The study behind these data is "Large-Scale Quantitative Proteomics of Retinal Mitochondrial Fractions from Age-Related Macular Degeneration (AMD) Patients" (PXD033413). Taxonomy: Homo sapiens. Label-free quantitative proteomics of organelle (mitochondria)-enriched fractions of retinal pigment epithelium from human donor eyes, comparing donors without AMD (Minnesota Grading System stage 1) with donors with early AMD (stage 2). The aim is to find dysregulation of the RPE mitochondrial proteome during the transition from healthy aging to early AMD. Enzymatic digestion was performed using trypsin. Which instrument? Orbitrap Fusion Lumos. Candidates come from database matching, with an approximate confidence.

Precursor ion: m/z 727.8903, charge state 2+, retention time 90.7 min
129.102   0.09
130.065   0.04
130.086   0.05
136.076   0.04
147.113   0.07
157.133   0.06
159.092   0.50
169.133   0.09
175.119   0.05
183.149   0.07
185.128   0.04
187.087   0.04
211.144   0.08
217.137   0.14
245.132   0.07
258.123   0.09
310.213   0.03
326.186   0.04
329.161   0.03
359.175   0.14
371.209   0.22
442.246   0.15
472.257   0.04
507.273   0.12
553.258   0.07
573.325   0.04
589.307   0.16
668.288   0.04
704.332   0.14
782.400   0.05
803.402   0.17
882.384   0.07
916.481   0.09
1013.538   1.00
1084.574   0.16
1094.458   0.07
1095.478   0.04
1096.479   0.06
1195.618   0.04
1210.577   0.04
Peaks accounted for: a2 (157.13); immonium W (159.09); y1 (175.12); int PL-CO (183.15); b2 (185.13); int PL (211.14); int AW (258.12); int PLV (310.21); int AWA (329.16); b3 (371.21); b4 (442.25); y10²⁺ (507.27); y6 (589.31); y7 (704.33); y8 (803.40); y9 (916.48); y10 (1013.54); y11 (1084.57)
Possible peptides:
- LAWAPLVDAQGSAR 99%
Elemental formula: C65H103N19O19; Error: -1.2 ppm; Protein match: Major facilitator superfamily domain-containing protein 3 (MFSD3, Q96ES6); Protein positions: 54-67; Organism: Homo sapiens; Measured neutral mass: 1453.766 Da